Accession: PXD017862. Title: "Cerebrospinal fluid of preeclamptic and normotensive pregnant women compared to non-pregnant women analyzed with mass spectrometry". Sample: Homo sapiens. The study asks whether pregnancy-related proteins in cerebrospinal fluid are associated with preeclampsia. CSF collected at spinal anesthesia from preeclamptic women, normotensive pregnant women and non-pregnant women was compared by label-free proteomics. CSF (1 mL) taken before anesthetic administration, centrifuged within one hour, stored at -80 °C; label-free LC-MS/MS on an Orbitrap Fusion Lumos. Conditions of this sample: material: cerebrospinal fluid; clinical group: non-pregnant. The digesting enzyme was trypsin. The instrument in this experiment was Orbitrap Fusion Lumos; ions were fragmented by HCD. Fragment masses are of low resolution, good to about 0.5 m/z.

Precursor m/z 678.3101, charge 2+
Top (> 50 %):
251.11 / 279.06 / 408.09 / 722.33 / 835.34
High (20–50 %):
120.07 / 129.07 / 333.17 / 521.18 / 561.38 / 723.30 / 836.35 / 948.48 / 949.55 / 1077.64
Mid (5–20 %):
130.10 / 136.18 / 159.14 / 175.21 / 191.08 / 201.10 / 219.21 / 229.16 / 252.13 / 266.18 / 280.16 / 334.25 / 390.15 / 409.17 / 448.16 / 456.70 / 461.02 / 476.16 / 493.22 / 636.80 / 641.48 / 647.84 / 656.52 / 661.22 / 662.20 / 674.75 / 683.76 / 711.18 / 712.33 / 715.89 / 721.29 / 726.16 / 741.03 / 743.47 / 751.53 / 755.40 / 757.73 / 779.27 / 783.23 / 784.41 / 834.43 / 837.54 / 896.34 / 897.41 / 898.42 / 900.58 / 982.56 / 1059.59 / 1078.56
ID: none found
Observed mass: 1354.606 Da